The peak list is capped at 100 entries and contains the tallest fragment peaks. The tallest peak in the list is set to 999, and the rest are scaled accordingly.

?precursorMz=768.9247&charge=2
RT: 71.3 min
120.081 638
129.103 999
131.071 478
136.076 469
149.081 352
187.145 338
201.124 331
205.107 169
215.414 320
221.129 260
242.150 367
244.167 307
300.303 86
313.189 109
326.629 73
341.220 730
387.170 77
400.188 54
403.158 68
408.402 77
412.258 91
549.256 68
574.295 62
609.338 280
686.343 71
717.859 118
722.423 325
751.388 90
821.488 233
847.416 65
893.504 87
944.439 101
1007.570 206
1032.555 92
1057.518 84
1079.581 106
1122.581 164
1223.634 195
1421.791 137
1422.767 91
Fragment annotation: y5 609.34; y6 722.42; y7 821.49; y8 1007.57; y10 1223.63; b2 201.12; y1-H2O 129.10; Y immonium 136.08
Best match: ISLTDWVIGNYKK
ID confidence: almost certain, 99%
Close rivals: -
Modifications: none
Calculated mass: 1535.8348 Da
Precursor mass error: +0.0 ppm
Source protein: Eukaryotic peptide chain release factor subunit 1 (PF3D7_0212300, O96203)
Protein positions: 366-378
Protein's organism: Plasmodium falciparum
Stretches of unproven order: I1-S2, T4-D5, G9-K13

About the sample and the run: The biological source of the sample is Plasmodium falciparum 3D7. Conditions of this sample: strain: 3D7. Protease for the digest: trypsin. The peptide ions were fragmented by HCD; the mass spectrometer was Q Exactive HF-X.